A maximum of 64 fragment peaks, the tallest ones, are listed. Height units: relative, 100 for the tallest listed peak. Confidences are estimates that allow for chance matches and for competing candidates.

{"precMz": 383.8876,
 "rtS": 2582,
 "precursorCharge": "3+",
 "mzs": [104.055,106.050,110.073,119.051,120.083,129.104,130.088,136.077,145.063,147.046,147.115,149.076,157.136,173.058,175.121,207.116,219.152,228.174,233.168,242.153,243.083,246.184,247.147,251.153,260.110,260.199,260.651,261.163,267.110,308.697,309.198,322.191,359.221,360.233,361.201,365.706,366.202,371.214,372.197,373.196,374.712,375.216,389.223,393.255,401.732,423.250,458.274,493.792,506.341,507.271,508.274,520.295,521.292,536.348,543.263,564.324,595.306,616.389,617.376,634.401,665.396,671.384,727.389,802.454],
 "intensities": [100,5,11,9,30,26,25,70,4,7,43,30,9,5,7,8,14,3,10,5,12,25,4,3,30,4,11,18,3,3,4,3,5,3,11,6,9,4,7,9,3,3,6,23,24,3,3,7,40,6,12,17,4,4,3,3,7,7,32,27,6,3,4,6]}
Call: YAIHELYLK
Certainty: confident, 99%
Alternatives: none
Monoisotopic mass: 1148.6230 Da; Precursor mass error: +15.6 ppm; Intensity explained: 29%; Cleavages seen: 8 of 8; Precursor neutral mass: 1148.641 Da; Order taken from the database: none
Ions assigned:
136.077,immonium Y
147.115,y1
129.104,y1-H2O
130.088,y1-NH3
401.732,y6(2+)
110.073,immonium H
207.116,a2
493.792,y8(2+)
665.396,y5
802.454,y6
260.199,y2
536.348,y4
727.389,b6
322.191,int(AIH)
458.274,y7(2+)
543.263,int(HELY)

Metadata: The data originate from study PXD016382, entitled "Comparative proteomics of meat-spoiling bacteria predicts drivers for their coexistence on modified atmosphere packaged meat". The sample: material: bacterial cells; medium: meat simulation medium; time: exponential growth phase. enzyme=trypsin. Measured on Q Exactive HF-X (HCD).